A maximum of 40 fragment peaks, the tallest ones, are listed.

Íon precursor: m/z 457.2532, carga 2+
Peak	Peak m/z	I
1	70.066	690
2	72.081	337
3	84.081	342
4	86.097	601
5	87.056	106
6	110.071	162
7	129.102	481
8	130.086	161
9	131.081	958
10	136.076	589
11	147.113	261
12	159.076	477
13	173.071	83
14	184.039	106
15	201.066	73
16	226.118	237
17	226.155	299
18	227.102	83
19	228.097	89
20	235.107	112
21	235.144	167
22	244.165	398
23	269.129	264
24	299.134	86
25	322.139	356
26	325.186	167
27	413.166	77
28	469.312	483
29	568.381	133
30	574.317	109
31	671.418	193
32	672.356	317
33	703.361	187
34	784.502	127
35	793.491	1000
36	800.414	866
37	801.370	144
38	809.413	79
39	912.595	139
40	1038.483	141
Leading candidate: LPEELGGAK (0.99)
Explained intensity: 32% | Bonds covered: 4 of 8 | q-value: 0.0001 | Source protein: Putative Rieske 2Fe-2S domain cytochrome b6-f complex iron-sulfur subunit (petC, A0A060HFV1) | Species: Nitrososphaera viennensis | Neutral mass: 912.492 Da
Fragment assignments: 70.07 immonium P, 84.08 immonium K-NH3, 86.10 immonium L/I, 129.10 y1-H2O, 130.09 y1-NH3, 147.11 y1, 574.32 y6, 703.36 y7, 800.41 y8

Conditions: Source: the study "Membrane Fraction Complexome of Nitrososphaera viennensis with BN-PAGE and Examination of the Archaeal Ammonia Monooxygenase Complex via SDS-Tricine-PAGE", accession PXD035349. Sample species: Nitrososphaera viennensis EN76. The sample: strain: EN76; material: membrane fraction; medium: freshwater medium with ammonium chloride and pyruvate; setting: continuous bioreactor culture; extract: n-dodecyl-beta-D-maltoside solubilised membrane proteins, gel bands. For digestion, trypsin was used. Data were collected on Q Exactive HF. Fragment peaks have been charge-reduced to 1+ wherever their charge could be determined.